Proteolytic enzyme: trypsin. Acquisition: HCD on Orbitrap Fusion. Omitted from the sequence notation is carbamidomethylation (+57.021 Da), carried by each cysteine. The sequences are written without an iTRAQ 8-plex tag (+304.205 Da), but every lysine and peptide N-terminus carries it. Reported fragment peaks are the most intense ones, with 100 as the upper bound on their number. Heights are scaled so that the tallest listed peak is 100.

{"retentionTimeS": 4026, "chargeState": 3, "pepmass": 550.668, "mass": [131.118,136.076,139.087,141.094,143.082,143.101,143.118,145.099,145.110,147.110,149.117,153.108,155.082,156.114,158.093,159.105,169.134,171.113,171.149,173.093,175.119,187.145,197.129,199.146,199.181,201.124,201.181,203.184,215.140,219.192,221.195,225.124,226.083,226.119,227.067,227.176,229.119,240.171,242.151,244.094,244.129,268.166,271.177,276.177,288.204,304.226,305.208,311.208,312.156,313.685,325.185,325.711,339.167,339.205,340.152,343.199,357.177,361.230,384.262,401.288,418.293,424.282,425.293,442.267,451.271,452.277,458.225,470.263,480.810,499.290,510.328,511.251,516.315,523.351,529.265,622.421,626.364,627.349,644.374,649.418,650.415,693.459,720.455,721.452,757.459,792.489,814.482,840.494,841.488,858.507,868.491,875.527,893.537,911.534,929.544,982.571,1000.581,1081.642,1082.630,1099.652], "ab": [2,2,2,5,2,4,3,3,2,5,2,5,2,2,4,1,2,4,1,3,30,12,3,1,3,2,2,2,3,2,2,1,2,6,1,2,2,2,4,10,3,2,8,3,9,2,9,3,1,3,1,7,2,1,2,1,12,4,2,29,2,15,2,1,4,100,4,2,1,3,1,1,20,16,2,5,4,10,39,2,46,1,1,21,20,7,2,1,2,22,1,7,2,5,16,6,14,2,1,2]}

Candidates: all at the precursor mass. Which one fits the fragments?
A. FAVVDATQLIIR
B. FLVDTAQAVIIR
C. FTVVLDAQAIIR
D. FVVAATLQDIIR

(D)

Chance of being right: 0.99
Assigned peaks: 175.119 = y1, 288.204 = y2, 401.288 = y3, 516.315 = y4, 644.374 = y5, 757.459 = y6, 858.507 = y7, 929.544 = y8, 1000.581 = y9, 1099.652 = y10, 452.277 = b1, 650.415 = b3, 721.452 = b4, 792.489 = b5, 893.537 = b6, 158.093 = y1-NH3, 271.177 = y2-NH3, 384.262 = y3-NH3, 499.290 = y4-NH3, 626.364 = y5-H2O, 627.349 = y5-NH3, 313.685 = y5-H2O^2+, 840.494 = y7-H2O, 841.488 = y7-NH3, 911.534 = y8-H2O, 982.571 = y9-H2O, 1081.642 = y10-H2O, 1082.630 = y10-NH3, 875.527 = b6-H2O, 424.282 = a1, 523.351 = a2, 622.421 = a3, 693.459 = a4, 143.082 = internal AA, 143.118 = internal VA-CO, 145.099 = internal AT-CO, 155.082 = internal AT-H2O, 171.113 = internal VA, 171.149 = internal VV-CO, 173.093 = internal AT, 187.145 = internal TL-CO, 197.129 = internal TL-H2O, 199.146 = internal VV, 199.181 = internal II-CO, 201.124 = internal DI-CO, 215.140 = internal TL, 226.119 = internal AAT-H2O, 227.176 = internal II, 229.119 = internal DI, 242.151 = internal LQ, 244.094 = internal QD, 244.129 = internal AAT, 325.185 = internal TLQ-H2O, 343.199 = internal TLQ, 357.177 = internal LQD, 458.225 = internal TLQD, 470.263 = internal LQDI